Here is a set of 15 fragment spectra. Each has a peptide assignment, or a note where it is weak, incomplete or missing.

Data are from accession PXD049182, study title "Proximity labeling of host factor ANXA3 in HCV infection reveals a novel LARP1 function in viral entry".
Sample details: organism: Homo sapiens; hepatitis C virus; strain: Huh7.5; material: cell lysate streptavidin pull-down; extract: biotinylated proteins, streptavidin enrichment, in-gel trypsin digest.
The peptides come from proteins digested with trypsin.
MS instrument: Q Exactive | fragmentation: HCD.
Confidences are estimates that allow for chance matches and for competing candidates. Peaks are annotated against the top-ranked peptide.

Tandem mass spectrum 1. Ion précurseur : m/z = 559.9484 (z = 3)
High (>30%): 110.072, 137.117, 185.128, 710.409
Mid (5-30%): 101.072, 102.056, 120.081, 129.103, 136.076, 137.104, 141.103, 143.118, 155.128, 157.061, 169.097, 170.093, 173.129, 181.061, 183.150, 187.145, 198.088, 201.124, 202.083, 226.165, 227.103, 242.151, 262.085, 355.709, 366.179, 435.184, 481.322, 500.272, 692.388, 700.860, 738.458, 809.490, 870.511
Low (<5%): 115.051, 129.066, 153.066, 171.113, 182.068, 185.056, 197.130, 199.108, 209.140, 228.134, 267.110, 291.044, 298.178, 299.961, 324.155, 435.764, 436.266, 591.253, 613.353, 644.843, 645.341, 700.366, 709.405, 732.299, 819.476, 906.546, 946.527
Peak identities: 185.128 -> y1 +R[Label:13C(6)15N(4)], 500.272 -> y4 +SLD, 613.353 -> y5 +L, 710.409 -> y6 +P, 355.709 -> y6++, 946.527 -> y8 +HV, 644.843 -> y11++ +NVE, 262.085 -> b2 +NM[Oxidation], 732.299 -> b6, 435.184 -> b7++ +H, 298.178 -> y5-H2O++, 700.366 -> y12-NH3++, 198.088 -> b2-CH4SO, 173.129 -> int LS-CO, 197.130 -> int VP, 201.124 -> int LS, 267.110 -> int EH, 366.179 -> int VEH, 101.072 -> imm Q, 102.056 -> imm E, 110.072 -> imm H, 645.341 -> y11++ 13C
Suggested sequence: NM[Oxidation]QNVEHVPLSLDR[Label:13C(6)15N(4)]
Estimated confidence: near certain
Alternatives: none found

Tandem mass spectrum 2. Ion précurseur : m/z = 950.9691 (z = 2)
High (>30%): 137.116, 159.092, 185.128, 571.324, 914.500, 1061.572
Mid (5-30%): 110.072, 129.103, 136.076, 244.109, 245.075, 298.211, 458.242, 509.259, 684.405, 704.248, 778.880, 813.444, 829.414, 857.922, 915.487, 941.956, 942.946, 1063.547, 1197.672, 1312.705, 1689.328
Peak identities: 185.128 -> y1 +R[Label:13C(6)15N(4)], 298.211 -> y2 +L, 458.242 -> y3 +C[Carbamidomethyl], 571.324 -> y4 +L, 684.405 -> y5 +I, 813.444 -> y6 +E, 914.500 -> y7 +T, 1061.572 -> y8 +F, 1197.672 -> y9 +K[Label:13C(6)15N(2)], 1312.705 -> y10 +D, 778.880 -> y12++ +DE, 829.414 -> y13++ +T, 857.922 -> y14++ +G, 244.109 -> b2 +WG, 704.248 -> b6, 941.956 -> precursor-H2O++, 245.075 -> int DE, 159.092 -> imm W
Suggested sequence: WGTDEDK[Label:13C(6)15N(2)]FTEILC[Carbamidomethyl]LR[Label:13C(6)15N(4)]
Estimated confidence: near certain
Alternatives: none found

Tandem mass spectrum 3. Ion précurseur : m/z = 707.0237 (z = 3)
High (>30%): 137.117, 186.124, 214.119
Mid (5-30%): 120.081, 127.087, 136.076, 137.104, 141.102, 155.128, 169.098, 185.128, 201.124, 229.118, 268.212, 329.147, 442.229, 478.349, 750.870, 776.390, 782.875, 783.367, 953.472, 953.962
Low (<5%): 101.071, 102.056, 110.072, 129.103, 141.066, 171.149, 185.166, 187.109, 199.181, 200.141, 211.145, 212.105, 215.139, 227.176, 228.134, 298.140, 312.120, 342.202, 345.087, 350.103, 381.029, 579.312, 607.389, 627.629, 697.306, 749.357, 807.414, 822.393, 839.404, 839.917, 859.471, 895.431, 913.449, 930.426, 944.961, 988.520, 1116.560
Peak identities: 155.128 -> y1 +K[Label:13C(6)15N(2)], 268.212 -> y2 +L, 478.349 -> y4 +PI, 607.389 -> y5 +E, 859.471 -> y7 +HD, 988.520 -> y8 +E, 1116.560 -> y9 +Q, 782.875 -> y13++, 839.404 -> y14++ +L, 953.472 -> y16++ +DL, 214.119 -> b2 +NV, 329.147 -> b3 +D, 442.229 -> b4 +L, 137.117 -> y1-H2O, 807.414 -> y14-CH4SO++, 944.961 -> y16-NH3++, 312.120 -> b3-NH3, 186.124 -> a2, 199.181 -> int LL-CO, 200.141 -> int VQ-CO, 201.124 -> int LS, 211.145 -> int PI, 227.176 -> int LL, 228.134 -> int VQ, 229.118 -> int DL, 342.202 -> int DLL, 350.103 -> int SDM[Oxidation], 101.071 -> imm Q, 102.056 -> imm E, 110.072 -> imm H
Suggested sequence: NVDLLSDM[Oxidation]VQEHDEPILK[Label:13C(6)15N(2)]
Estimated confidence: near certain
Alternatives: none found

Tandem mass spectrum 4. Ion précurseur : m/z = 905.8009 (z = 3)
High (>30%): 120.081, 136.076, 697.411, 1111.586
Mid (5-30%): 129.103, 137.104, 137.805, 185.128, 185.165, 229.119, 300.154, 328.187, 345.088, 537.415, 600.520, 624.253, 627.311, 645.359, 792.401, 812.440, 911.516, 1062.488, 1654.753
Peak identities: 697.411 -> y6, 812.440 -> y7 +D, 911.516 -> y8 +V, 1111.586 -> y10 +EA, 328.187 -> b3 +VID, 645.359 -> b6 +VFA, 792.401 -> b7 +M[Oxidation], 185.165 -> a2, 229.119 -> int ID, 300.154 -> int VEA, 120.081 -> imm F
Suggested sequence: VIDVFAM[Oxidation]PQSGTGVSVEAVDPVFQAK[Label:13C(6)15N(2)]
Estimated confidence: very likely
Alternatives: none found

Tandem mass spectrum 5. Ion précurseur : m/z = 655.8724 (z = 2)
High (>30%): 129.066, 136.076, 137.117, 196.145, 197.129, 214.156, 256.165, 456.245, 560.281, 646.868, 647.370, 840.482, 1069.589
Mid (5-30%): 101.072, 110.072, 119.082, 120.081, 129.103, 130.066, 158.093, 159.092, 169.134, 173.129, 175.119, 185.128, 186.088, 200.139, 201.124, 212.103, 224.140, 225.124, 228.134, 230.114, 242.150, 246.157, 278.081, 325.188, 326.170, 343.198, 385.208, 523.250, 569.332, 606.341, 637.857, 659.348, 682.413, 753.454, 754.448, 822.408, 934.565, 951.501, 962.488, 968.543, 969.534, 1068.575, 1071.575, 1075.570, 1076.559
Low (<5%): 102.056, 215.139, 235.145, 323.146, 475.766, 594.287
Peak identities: 185.128 -> y1 +R[Label:13C(6)15N(4)], 256.165 -> y2 +A, 385.208 -> y3 +E, 456.245 -> y4 +A, 569.332 -> y5 +L, 682.413 -> y6 +L, 753.454 -> y7 +A, 840.482 -> y8 +S, 968.543 -> y9 +Q, 1069.589 -> y10 +T, 242.150 -> b2 +QI, 343.198 -> b3 +T, 475.766 -> y9-H2O++, 224.140 -> b2-H2O, 225.124 -> b2-NH3, 325.188 -> b3-H2O, 326.170 -> b3-NH3, 101.072 -> a1, 214.156 -> a2, 646.868 -> precursor-H2O++, 197.129 -> int IT-H2O, 212.103 -> int TQ-H2O, 215.139 -> int IT, 230.114 -> int TQ, 102.056 -> imm E, 647.370 -> precursor-H2O++ 13C
Suggested sequence: QITQSALLAEAR[Label:13C(6)15N(4)]
Estimated confidence: near certain
Alternatives: none found

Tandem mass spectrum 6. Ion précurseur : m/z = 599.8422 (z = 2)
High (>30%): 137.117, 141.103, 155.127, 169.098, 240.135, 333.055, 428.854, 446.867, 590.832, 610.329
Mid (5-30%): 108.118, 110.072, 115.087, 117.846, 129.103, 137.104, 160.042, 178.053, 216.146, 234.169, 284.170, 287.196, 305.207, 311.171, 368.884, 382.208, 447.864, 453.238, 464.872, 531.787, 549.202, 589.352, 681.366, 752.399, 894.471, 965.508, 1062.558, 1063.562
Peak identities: 155.127 -> y1 +K[Label:13C(6)15N(2)], 284.170 -> y2 +E, 610.329 -> y6, 681.366 -> y7 +A, 752.399 -> y8 +A, 894.471 -> y10 +AA, 965.508 -> y11 +A, 1062.558 -> y12 +P, 531.787 -> y12++, 234.169 -> b2 +K[Label:13C(6)15N(2)]P, 305.207 -> b3 +A, 589.352 -> b7, 137.117 -> y1-H2O, 287.196 -> b3-H2O, 590.832 -> precursor-H2O++, 141.103 -> int PA-CO, 169.098 -> int PA, 240.135 -> int PAA, 311.171 -> int PAAA, 382.208 -> int PAAAA, 1063.562 -> y12 13C
Suggested sequence: K[Label:13C(6)15N(2)]PAAAAAPGTAEK[Label:13C(6)15N(2)]
Estimated confidence: near certain
Alternatives: none found

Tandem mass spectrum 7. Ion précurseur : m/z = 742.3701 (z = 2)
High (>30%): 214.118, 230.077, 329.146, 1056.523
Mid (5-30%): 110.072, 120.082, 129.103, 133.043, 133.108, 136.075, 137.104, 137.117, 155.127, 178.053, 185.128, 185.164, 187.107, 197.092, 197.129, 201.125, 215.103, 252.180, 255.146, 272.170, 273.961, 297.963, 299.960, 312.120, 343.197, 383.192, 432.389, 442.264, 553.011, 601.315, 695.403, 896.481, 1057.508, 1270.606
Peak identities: 155.127 -> y1 +K[Label:13C(6)15N(2)], 1056.523 -> y9, 1270.606 -> y11 +DV, 214.118 -> b2 +VN, 329.146 -> b3 +D, 137.117 -> y1-H2O, 197.092 -> b2-NH3, 312.120 -> b3-NH3, 187.107 -> int DV-CO, 215.103 -> int DV, 230.077 -> int ND, 133.043 -> imm C(cam)
Suggested sequence: VNDVC[Carbamidomethyl]TNGQDLIK[Label:13C(6)15N(2)]
Estimated confidence: very likely
Alternatives: none found

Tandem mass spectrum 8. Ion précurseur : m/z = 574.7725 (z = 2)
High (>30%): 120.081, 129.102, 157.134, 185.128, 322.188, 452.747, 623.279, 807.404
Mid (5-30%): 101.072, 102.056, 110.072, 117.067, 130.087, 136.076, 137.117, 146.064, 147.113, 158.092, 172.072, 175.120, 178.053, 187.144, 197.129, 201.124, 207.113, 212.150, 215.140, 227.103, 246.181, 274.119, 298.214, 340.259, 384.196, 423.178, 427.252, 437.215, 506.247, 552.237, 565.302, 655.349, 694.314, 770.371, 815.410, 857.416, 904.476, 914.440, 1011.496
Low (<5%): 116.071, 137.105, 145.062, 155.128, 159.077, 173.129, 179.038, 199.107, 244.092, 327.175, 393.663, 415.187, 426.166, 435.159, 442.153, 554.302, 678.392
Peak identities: 155.128 -> y1 +K[Label:13C(6)15N(2)], 212.150 -> y2 +G, 327.175 -> y3 +D, 384.196 -> y4 +G, 554.302 -> y6 +GL, 655.349 -> y7 +T, 770.371 -> y8 +D, 857.416 -> y9 +S, 145.062 -> b2 +GS, 137.117 -> y1-H2O, 274.119 -> b3-H2O, 117.067 -> a2, 120.081 -> imm F
Suggested sequence: GSFSDTGLGDGK[Label:13C(6)15N(2)]
Estimated confidence: near certain
Alternatives: none found

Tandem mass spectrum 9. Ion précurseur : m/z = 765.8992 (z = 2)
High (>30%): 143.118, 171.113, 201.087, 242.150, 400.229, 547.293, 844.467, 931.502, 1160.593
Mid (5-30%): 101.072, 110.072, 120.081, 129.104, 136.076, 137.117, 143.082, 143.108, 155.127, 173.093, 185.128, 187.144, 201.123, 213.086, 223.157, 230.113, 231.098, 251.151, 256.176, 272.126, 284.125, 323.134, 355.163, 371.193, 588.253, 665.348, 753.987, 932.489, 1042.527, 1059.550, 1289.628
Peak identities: 155.127 -> y1 +K[Label:13C(6)15N(2)], 256.176 -> y2 +T, 400.229 -> y4 +GS, 547.293 -> y5 +F, 844.467 -> y8 +PSL, 931.502 -> y9 +S, 1059.550 -> y10 +Q, 1160.593 -> y11 +T, 171.113 -> b2 +VA, 242.150 -> b3 +A, 371.193 -> b4 +E, 137.117 -> y1-H2O, 1042.527 -> y10-NH3, 143.118 -> a2, 143.082 -> int AA, 173.093 -> int AE-CO, 201.087 -> int AE, 201.123 -> int SL, 213.086 -> int ET-H2O, 230.113 -> int TQ, 231.098 -> int ET, 272.126 -> int AAE, 101.072 -> imm Q, 120.081 -> imm F
Suggested sequence: VAAETQSPSLFGSTK[Label:13C(6)15N(2)]
Estimated confidence: near certain
Alternatives: none found

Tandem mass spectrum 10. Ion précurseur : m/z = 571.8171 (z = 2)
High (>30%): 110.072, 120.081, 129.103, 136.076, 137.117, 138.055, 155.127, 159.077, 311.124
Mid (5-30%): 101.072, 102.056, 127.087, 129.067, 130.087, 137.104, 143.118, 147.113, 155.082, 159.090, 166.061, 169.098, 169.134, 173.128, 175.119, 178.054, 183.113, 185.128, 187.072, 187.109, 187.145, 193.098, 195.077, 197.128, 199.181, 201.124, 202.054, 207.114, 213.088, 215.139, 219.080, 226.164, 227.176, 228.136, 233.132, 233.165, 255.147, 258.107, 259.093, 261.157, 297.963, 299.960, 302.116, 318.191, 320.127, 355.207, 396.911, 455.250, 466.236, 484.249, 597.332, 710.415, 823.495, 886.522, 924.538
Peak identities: 155.127 -> y1 +K[Label:13C(6)15N(2)], 226.164 -> y2 +A, 355.207 -> y3 +E, 484.249 -> y4 +E, 597.332 -> y5 +L, 710.415 -> y6 +L, 823.495 -> y7 +I, 924.538 -> y8 +T, 219.080 -> b2 +AM[Oxidation], 320.127 -> b3 +T, 137.117 -> y1-H2O, 466.236 -> y4-H2O, 155.082 -> b2-CH4SO, 302.116 -> b3-H2O, 102.056 -> imm E
Suggested sequence: AM[Oxidation]TILLEEAK[Label:13C(6)15N(2)]
Estimated confidence: near certain
Alternatives: none found

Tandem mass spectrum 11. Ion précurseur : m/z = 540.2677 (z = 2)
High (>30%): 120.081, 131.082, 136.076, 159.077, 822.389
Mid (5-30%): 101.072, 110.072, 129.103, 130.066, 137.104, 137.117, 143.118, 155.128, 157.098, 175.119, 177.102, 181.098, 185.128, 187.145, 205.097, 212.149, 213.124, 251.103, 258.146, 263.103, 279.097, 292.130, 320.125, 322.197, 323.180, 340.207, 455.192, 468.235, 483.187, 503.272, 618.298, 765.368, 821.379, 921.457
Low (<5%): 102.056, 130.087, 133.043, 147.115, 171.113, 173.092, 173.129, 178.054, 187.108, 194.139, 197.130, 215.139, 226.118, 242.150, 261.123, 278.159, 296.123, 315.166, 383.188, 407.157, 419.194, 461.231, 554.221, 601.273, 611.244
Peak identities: 155.128 -> y1 +K[Label:13C(6)15N(2)], 212.149 -> y2 +G, 340.207 -> y3 +Q, 503.272 -> y4 +Y, 618.298 -> y5 +D, 765.368 -> y6 +F, 383.188 -> y6++, 822.389 -> y7 +G, 921.457 -> y8 +V, 461.231 -> y8++, 159.077 -> b2 +SA, 258.146 -> b3 +V, 315.166 -> b4 +G, 137.117 -> y1-H2O, 194.139 -> y2-H2O, 322.197 -> y3-H2O, 323.180 -> y3-NH3, 601.273 -> y5-NH3, 131.082 -> a2, 129.103 -> int VG-CO, 143.118 -> int AV-CO, 157.098 -> int VG, 171.113 -> int AV, 177.102 -> int GF-CO, 205.097 -> int GF, 251.103 -> int DY-CO, 263.103 -> int FD, 279.097 -> int DY, 292.130 -> int YQ, 320.125 -> int GFD, 407.157 -> int DYQ, 419.194 -> int VGFD, 483.187 -> int GFDY, 101.072 -> imm Q, 120.081 -> imm F, 136.076 -> imm Y
Suggested sequence: SAVGFDYQGK[Label:13C(6)15N(2)]
Estimated confidence: near certain
Alternatives: none found

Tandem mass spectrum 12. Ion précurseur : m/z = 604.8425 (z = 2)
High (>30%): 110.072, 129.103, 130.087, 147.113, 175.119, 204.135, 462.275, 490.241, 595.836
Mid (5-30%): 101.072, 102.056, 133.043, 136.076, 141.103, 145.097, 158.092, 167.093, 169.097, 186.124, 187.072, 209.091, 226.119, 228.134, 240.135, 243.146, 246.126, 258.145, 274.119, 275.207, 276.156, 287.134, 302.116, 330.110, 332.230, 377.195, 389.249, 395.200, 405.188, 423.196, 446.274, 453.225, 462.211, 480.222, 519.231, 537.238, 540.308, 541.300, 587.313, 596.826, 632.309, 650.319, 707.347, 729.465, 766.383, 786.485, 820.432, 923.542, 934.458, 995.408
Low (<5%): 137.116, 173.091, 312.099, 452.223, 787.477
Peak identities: none
Suggested sequence: unidentified

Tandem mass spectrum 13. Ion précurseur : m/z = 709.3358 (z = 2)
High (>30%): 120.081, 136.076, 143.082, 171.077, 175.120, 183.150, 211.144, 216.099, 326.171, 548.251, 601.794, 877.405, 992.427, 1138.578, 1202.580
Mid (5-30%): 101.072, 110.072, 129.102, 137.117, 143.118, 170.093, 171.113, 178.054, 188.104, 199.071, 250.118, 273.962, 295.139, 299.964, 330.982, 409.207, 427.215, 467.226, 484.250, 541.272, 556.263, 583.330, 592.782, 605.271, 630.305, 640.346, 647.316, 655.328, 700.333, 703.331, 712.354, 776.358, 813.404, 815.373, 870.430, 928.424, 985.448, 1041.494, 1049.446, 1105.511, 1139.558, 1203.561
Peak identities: 175.120 -> y1 +R, 548.251 -> y4 +PM[Oxidation]E, 647.316 -> y5 +V, 776.358 -> y6 +E, 877.405 -> y7 +T, 992.427 -> y8 +D, 1105.511 -> y9 +L, 1202.580 -> y10 +P, 601.794 -> y10++, 216.099 -> b2 +[Carbamidomethyl]-GT, 541.272 -> b5 +PLD, 870.430 -> b8 +TEV, 484.250 -> y4-CH4SO, 1138.578 -> y10-CH4SO, 592.782 -> y10-H2O++, 295.139 -> b3-H2O, 188.104 -> a2, 700.333 -> precursor-H2O++, 326.171 -> int PLD, 556.263 -> int PLDTE, 655.328 -> int PLDTEV
Suggested sequence: [Carbamidomethyl]-GTPLDTEVPM[Oxidation]ER
Estimated confidence: likely
Alternatives: none found

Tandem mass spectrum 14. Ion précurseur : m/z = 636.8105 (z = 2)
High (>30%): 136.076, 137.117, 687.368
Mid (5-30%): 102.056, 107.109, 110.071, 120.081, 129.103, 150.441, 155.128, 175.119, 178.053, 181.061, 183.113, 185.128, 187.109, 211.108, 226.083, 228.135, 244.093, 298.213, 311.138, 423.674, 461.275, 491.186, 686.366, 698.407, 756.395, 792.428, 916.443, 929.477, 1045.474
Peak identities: 185.128 -> y1 +R[Label:13C(6)15N(4)], 298.213 -> y2 +I, 461.275 -> y3 +Y, 687.368 -> y5 +PE, 916.443 -> y7 +ND, 1045.474 -> y8 +E, 228.135 -> b2 +IN, 211.108 -> b2-NH3, 226.083 -> int NE-H2O, 244.093 -> int NE, 102.056 -> imm E, 136.076 -> imm Y
Suggested sequence: INENDPEYIR[Label:13C(6)15N(4)]
Estimated confidence: near certain
Alternatives: none found

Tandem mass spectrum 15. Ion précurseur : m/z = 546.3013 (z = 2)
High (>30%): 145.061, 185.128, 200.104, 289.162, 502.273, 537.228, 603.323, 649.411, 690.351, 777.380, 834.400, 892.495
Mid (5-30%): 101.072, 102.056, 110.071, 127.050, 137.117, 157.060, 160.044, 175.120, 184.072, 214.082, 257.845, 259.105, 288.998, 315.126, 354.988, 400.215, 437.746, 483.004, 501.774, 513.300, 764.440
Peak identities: 185.128 -> y1 +R[Label:13C(6)15N(4)], 400.215 -> y3 +NT, 513.300 -> y4 +L, 649.411 -> y5 +K[Label:13C(6)15N(2)], 764.440 -> y6 +D, 892.495 -> y7 +Q, 200.104 -> b2 +AQ, 437.746 -> y7-H2O++, 501.774 -> y8-H2O++, 502.273 -> y8-NH3++, 101.072 -> imm Q
Suggested sequence: AQQDK[Label:13C(6)15N(2)]LNTR[Label:13C(6)15N(4)]
Estimated confidence: near certain
Alternatives: none found